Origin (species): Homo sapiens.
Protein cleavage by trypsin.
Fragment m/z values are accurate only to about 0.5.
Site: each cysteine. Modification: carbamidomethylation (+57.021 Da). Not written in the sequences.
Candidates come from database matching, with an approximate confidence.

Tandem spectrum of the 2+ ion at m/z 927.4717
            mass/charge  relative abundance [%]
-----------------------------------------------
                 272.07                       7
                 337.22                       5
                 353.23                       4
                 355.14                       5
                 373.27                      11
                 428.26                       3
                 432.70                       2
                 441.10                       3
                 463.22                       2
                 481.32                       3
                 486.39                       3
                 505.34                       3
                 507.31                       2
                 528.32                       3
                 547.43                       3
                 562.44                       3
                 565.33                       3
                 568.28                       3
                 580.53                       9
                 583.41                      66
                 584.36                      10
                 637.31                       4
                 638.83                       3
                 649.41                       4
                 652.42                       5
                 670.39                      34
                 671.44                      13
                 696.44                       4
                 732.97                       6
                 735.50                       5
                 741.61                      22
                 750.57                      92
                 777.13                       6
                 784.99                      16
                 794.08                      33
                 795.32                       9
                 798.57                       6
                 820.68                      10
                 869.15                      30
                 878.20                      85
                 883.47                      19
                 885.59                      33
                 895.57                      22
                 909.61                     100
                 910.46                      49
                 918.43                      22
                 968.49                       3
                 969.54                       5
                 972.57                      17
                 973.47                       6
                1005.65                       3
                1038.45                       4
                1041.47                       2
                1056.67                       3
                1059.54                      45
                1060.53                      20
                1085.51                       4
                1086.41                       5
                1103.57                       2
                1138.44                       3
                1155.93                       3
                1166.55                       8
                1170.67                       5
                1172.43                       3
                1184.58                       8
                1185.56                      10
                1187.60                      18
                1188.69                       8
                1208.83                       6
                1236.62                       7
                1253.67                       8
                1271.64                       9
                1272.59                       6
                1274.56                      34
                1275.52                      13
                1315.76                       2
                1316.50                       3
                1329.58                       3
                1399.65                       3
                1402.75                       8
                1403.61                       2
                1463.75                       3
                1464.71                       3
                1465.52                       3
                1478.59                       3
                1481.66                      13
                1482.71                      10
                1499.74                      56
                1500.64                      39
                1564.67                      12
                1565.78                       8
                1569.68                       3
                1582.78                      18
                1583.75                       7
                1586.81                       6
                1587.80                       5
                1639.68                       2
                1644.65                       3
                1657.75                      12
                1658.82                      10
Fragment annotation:
272.07 → y2 +PR
373.27 → y3 +T
486.39 → y4 +L
583.41 → y5 +P
670.39 → y6 +S
798.57 → y7 +Q
885.59 → y8 +S
972.57 → y9 +S
1059.54 → y10 +S
1187.60 → y11 +Q
1274.56 → y12 +S
1402.75 → y13 +Q
1499.74 → y14 +P
750.57 → y14(2+)
1586.81 → y15 +S
794.08 → y15(2+)
1657.75 → y16 +A
878.20 → y17(2+) +P
969.54 → b10
1184.58 → b12 +SQ
1271.64 → b13 +S
1481.66 → b15 +PL
1582.78 → b16 +T
565.33 → y5-18
652.42 → y6-18
1041.47 → y10-18
1170.67 → y11-17
741.61 → y14-18(2+)
1569.68 → y15-17
784.99 → y15-18(2+)
1639.68 → y16-18
869.15 → y17-18(2+)
337.22 → b4-18
562.44 → b6-18
649.41 → b7-18
1038.45 → b11-18
1166.55 → b12-18
1253.67 → b13-18
1463.75 → b15-18
1564.67 → b16-18
918.43 → precursor-18(2+)
584.36 → y5 isotope
671.44 → y6 isotope
973.47 → y9 isotope
1060.53 → y10 isotope
1188.69 → y11 isotope
1272.59 → b13 isotope
1275.52 → y12 isotope
1403.61 → y13 isotope
1500.64 → y14 isotope
1583.75 → b16 isotope
1587.80 → y15 isotope
1658.82 → y16 isotope
Possible peptides:
1. VPASPQSQSSSQSPLTPR (0.99)
Mods: none | Error: +0.5 ppm | Matched intensity: 71% | From protein: Histone-lysine N-methyltransferase 2D (KMT2D, O14686) | Residues: 2411-2428 | Order taken from the database: P17-R18